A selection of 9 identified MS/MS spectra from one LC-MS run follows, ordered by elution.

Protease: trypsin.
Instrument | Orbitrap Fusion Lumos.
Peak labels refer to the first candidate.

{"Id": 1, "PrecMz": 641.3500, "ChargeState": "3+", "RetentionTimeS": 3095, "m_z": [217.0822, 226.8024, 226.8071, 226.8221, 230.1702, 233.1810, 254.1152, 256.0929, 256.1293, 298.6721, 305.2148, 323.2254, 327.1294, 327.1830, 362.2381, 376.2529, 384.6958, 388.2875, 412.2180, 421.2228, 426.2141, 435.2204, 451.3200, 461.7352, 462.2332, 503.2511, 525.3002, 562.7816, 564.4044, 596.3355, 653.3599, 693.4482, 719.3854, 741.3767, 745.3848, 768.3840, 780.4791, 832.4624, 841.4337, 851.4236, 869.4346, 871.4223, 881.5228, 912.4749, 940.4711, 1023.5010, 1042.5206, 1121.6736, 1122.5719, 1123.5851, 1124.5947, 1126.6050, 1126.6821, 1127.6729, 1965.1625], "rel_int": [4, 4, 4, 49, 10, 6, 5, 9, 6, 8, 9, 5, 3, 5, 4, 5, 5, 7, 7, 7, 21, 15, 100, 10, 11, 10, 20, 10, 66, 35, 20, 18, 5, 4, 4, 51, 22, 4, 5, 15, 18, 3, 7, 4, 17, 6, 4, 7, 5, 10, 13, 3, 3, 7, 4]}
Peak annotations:
m/z 451.3200: y1
m/z 564.4044: y2
m/z 693.4482: y3
m/z 780.4791: y4
m/z 881.5228: y5
m/z 362.2381: b1
m/z 525.3002: b2
m/z 596.3355: b3
m/z 653.3599: b4
m/z 768.3840: b5
m/z 869.4346: b6
m/z 940.4711: b7
m/z 851.4236: b6-H2O
m/z 1023.5010: b8-H2O
m/z 841.4337: a6
m/z 912.4749: a7
m/z 217.0822: int DT
m/z 305.2148: cleaved tag
Peptide: [TMTpro]-GYAGDTATTSEIK[TMTpro]
Confidence in the match: very high
Matched intensity: 58%
Precursor neutral mass: 1921.028 Da

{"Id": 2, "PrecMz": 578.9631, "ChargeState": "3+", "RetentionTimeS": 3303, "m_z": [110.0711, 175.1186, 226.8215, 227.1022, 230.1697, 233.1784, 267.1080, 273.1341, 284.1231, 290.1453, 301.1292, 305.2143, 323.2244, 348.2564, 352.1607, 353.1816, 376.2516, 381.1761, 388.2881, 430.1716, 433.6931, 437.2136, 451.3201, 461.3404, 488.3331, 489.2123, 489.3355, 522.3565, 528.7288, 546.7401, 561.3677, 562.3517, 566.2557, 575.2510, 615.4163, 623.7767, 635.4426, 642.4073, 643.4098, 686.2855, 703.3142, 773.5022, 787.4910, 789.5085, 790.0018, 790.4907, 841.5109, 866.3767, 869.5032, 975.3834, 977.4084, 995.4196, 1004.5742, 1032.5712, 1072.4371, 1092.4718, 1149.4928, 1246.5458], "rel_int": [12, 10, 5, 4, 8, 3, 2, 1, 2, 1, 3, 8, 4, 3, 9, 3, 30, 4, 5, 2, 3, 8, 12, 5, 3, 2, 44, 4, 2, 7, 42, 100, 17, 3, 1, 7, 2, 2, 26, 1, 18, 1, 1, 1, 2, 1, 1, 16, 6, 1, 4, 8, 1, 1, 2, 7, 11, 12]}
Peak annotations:
m/z 175.1186: y1
m/z 290.1453: y2
m/z 437.2136: y3
m/z 566.2557: y4
m/z 703.3142: y5
m/z 352.1607: y5^2+
m/z 866.3767: y6
m/z 433.6931: y6^2+
m/z 995.4196: y7
m/z 1092.4718: y8
m/z 546.7401: y8^2+
m/z 1149.4928: y9
m/z 575.2510: y9^2+
m/z 1246.5458: y10
m/z 623.7767: y10^2+
m/z 376.2516: b1
m/z 489.3355: b2
m/z 643.4098: b4
m/z 869.5032: b6
m/z 1032.5712: b7
m/z 686.2855: y5-NH3
m/z 977.4084: y7-H2O
m/z 489.2123: y7-H2O^2+
m/z 348.2564: a1
m/z 461.3404: a2
m/z 615.4163: a4
m/z 841.5109: a6
m/z 1004.5742: a7
m/z 227.1022: int PE
m/z 267.1080: int HE
m/z 273.1341: int YH-CO
m/z 284.1231: int GPE
m/z 301.1292: int YH
m/z 381.1761: int PGPE
m/z 430.1716: int EYH
m/z 110.0711: H immonium
m/z 305.2143: cleaved tag
Peptide: [TMTpro]-ALPGPEYHEFDR
Confidence in the match: very high
Matched intensity: 59%
Precursor neutral mass: 1733.867 Da

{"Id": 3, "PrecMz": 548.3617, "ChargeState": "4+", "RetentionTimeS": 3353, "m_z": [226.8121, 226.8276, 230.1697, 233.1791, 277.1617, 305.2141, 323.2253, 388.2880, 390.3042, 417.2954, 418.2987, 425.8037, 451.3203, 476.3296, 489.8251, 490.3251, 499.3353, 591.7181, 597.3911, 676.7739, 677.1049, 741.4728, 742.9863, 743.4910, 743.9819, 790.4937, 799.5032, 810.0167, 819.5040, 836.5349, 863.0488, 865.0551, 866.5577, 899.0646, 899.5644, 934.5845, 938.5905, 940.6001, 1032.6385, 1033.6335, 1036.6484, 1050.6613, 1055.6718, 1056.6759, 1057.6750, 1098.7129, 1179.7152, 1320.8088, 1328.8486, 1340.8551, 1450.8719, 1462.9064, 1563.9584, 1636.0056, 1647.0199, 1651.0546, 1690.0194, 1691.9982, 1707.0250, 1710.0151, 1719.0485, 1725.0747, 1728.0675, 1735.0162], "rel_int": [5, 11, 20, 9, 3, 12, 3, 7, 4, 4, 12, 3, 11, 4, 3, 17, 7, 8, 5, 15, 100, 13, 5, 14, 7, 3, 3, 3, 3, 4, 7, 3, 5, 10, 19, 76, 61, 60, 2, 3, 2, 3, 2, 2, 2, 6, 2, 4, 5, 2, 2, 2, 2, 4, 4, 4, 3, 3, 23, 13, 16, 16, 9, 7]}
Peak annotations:
m/z 451.3203: y1
m/z 499.3353: y4^2+
m/z 1098.7129: y5
m/z 591.7181: y8^3+
m/z 418.2987: b1
m/z 425.8037: b2^2+
m/z 490.3251: b3^2+
m/z 597.3911: b5^2+
m/z 417.2954: b2-NH3^2+
m/z 390.3042: a1
m/z 305.2141: cleaved tag
Peptide: [TMTpro]-LK[TMTpro]EITGGK[TMTpro]K[TMTpro]
Confidence in the match: high
Matched intensity: 13%
Precursor neutral mass: 2189.418 Da

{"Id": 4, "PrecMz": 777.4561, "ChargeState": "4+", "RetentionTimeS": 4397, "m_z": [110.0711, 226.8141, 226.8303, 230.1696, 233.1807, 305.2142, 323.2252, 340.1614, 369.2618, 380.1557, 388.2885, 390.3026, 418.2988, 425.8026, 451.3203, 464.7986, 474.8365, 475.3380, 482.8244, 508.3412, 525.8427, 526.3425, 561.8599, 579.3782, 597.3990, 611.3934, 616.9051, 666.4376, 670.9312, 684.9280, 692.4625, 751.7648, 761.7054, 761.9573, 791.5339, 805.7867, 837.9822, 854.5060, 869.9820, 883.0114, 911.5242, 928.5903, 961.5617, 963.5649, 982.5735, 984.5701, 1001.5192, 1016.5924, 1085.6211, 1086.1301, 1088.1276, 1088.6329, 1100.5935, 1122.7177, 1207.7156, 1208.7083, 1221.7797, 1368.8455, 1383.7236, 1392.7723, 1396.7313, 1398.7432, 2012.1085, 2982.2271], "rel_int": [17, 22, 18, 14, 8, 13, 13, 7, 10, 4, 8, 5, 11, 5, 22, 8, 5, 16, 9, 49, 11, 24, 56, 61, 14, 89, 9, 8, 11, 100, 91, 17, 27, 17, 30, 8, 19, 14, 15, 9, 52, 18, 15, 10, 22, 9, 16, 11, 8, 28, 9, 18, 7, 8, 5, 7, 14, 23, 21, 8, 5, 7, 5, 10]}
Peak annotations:
m/z 451.3203: y1
m/z 508.3412: y2
m/z 579.3782: y3
m/z 692.4625: y4
m/z 791.5339: y5
m/z 928.5903: y6
m/z 464.7986: y6^2+
m/z 869.9820: y15^2+
m/z 369.2618: b1^2+
m/z 425.8026: b2^2+
m/z 482.8244: b3^2+
m/z 526.3425: b4^2+
m/z 1122.7177: b5
m/z 561.8599: b5^2+
m/z 1221.7797: b6
m/z 611.3934: b6^2+
m/z 1368.8455: b7
m/z 684.9280: b7^2+
m/z 854.5060: b11^2+
m/z 883.0114: b12^2+
m/z 911.5242: b13^2+
m/z 1016.5924: b15^2+
m/z 805.7867: b18^3+
m/z 837.9822: y15-CH4SO^2+
m/z 340.1614: int PGGQ
m/z 110.0711: H immonium
m/z 305.2142: cleaved tag
Peptide: [TMTpro]-K[TMTpro]LNSAVFPGGQGGPLM[Oxidation]HVIAGK[TMTpro]
Confidence in the match: very high
Matched intensity: 64%
Precursor neutral mass: 3105.795 Da

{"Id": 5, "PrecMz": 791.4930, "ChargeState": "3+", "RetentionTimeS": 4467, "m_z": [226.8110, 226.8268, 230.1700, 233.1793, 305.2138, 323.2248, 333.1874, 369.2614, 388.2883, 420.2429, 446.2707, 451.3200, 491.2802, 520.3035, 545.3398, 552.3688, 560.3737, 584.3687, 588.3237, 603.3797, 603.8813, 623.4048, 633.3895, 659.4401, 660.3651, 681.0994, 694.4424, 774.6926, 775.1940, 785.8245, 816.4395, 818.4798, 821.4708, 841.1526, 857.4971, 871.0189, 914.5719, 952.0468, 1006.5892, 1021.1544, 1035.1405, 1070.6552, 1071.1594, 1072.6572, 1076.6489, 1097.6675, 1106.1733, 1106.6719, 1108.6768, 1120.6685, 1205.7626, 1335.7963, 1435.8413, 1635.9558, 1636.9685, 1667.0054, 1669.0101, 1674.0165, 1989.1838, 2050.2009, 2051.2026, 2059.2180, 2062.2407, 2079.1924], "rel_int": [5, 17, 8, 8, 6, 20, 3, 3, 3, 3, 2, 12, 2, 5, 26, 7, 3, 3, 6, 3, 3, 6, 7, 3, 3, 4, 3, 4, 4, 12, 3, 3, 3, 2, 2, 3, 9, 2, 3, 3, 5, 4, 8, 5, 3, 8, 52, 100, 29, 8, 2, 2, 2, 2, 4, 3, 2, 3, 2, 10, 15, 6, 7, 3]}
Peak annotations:
m/z 333.1874: y3
m/z 446.2707: y4
m/z 545.3398: y5
m/z 660.3651: y6
m/z 1205.7626: y8
m/z 603.3797: y8^2+
m/z 1435.8413: y10
m/z 1635.9558: y12
m/z 818.4798: y12^2+
m/z 369.2614: b1^2+
m/z 584.3687: b5^2+
m/z 914.5719: b8^2+
m/z 785.8245: prec-NH3^3+
m/z 305.2138: cleaved tag
m/z 603.8813: y8^2+ M+1
Peptide: [TMTpro]-K[TMTpro]SLTEIK[TMTpro]DVLASR
Confidence in the match: high
Matched intensity: 16%
Precursor neutral mass: 2371.457 Da

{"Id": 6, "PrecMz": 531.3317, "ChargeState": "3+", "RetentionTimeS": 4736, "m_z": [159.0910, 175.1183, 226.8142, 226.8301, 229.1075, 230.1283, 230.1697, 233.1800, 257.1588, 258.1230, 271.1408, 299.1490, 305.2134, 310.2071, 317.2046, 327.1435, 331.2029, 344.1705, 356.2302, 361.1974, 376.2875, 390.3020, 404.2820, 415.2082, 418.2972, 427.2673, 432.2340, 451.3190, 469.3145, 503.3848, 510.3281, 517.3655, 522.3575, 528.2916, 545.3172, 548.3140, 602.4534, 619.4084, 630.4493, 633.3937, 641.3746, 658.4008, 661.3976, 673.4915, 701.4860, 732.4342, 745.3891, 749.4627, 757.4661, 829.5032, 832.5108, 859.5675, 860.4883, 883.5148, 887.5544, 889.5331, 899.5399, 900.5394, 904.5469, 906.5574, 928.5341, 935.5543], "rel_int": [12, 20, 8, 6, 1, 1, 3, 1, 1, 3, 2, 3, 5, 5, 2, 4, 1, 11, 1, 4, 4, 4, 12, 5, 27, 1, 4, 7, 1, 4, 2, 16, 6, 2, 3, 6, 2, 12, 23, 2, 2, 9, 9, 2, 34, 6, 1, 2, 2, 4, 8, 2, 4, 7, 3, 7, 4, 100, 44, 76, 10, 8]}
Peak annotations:
m/z 451.3190: y1
m/z 522.3575: y2
m/z 619.4084: y3
m/z 310.2071: y3^2+
m/z 548.3140: b2
m/z 661.3976: b3
m/z 732.4342: b4
m/z 860.4883: b5
m/z 159.0910: W immonium
m/z 305.2134: cleaved tag
Peptide: [TMTpro]-GWLAQLPAK[TMTpro]
Confidence in the match: high
Matched intensity: 12%
Precursor neutral mass: 1590.973 Da

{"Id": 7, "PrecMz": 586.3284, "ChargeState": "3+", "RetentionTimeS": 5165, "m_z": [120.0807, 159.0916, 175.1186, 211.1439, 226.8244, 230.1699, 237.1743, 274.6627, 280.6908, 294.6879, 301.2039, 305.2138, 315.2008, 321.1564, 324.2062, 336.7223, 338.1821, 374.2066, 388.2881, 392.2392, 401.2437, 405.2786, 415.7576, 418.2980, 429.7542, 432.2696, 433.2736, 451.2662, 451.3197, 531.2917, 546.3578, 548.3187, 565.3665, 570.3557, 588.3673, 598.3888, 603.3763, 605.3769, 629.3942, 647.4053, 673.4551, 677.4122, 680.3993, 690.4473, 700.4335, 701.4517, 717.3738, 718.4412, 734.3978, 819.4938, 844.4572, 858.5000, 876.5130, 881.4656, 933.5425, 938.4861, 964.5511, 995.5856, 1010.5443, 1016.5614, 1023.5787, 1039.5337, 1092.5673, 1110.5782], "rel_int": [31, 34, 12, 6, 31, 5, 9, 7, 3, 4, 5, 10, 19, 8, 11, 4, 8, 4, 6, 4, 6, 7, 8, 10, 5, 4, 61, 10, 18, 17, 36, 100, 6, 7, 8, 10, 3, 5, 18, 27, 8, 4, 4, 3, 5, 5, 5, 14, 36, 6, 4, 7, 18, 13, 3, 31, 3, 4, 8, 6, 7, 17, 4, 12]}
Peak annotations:
m/z 175.1186: y1
m/z 338.1821: y2
m/z 451.2662: y3
m/z 548.3187: y4
m/z 274.6627: y4^2+
m/z 734.3978: y5
m/z 881.4656: y6
m/z 938.4861: y7
m/z 1039.5337: y8
m/z 1110.5782: y9
m/z 433.2736: b1
m/z 546.3578: b2
m/z 647.4053: b3
m/z 718.4412: b4
m/z 819.4938: b5
m/z 876.5130: b6
m/z 1023.5787: b7
m/z 321.1564: y2-NH3
m/z 531.2917: y4-NH3
m/z 717.3738: y5-NH3
m/z 1092.5673: y9-H2O
m/z 629.3942: b3-H2O
m/z 700.4335: b4-H2O
m/z 858.5000: b6-H2O
m/z 405.2786: a1
m/z 690.4473: a4
m/z 995.5856: a7
m/z 211.1439: int PL
m/z 374.2066: int PLY
m/z 120.0807: F immonium
m/z 159.0916: W immonium
m/z 305.2138: cleaved tag
Peptide: [TMTpro]-QLTATGFWPLYR
Confidence in the match: very high
Matched intensity: 71%
Precursor neutral mass: 1755.963 Da

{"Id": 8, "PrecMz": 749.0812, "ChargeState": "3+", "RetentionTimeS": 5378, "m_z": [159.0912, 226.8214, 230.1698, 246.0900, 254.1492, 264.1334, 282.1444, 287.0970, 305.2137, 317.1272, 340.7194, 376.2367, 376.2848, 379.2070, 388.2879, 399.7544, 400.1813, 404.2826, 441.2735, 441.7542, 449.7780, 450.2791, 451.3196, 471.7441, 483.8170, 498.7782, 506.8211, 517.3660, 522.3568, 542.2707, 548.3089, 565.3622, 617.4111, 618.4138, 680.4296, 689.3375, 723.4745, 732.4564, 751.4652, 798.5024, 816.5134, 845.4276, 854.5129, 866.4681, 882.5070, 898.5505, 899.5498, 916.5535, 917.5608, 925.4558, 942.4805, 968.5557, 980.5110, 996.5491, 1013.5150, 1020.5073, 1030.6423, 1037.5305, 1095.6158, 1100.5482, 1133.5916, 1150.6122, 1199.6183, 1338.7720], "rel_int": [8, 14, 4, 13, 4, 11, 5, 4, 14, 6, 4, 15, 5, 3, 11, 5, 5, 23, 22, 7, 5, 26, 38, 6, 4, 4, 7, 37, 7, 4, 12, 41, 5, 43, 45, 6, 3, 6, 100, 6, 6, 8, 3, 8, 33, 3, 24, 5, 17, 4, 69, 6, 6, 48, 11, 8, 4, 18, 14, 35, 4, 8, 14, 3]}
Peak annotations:
m/z 451.3196: y1
m/z 565.3622: y2
m/z 866.4681: y4
m/z 980.5110: y5
m/z 1037.5305: y6
m/z 1150.6122: y7
m/z 404.2826: b1
m/z 517.3660: b2
m/z 680.4296: b3
m/z 751.4652: b4
m/z 882.5070: b5
m/z 996.5491: b6
m/z 1095.6158: b7
m/z 1020.5073: y6-NH3
m/z 1133.5916: y7-NH3
m/z 376.2848: a1
m/z 723.4745: a4
m/z 854.5129: a5
m/z 968.5557: a6
m/z 246.0900: int MN
m/z 287.0970: int GND
m/z 317.1272: int AMN
m/z 400.1813: int LGND
m/z 159.0912: W immonium
m/z 305.2137: cleaved tag
Peptide: [TMTpro]-VLYAMNVLGNDWNK[TMTpro]
Confidence in the match: very high
Matched intensity: 52%
Precursor neutral mass: 2244.222 Da

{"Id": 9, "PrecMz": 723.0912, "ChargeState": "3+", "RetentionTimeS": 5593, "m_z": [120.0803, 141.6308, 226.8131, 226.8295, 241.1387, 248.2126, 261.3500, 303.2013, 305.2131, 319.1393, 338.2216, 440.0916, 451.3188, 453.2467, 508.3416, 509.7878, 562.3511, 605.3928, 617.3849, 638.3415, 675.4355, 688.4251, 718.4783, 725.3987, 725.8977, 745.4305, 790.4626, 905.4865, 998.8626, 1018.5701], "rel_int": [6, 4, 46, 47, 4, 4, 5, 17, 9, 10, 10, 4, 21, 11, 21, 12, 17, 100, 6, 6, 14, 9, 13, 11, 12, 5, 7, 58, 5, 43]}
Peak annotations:
m/z 451.3188: y1
m/z 508.3416: y2
m/z 605.3928: y3
m/z 303.2013: y3^2+
m/z 718.4783: y4
m/z 562.3511: b3
m/z 675.4355: b4
m/z 790.4626: b5
m/z 905.4865: b6
m/z 1018.5701: b7
m/z 319.1393: int GNF
m/z 120.0803: F immonium
m/z 305.2131: cleaved tag
Peptide: [TMTpro]-SLGLDDLIGNFLPGK[TMTpro]
Confidence in the match: very high
Matched intensity: 62%
Precursor neutral mass: 2166.252 Da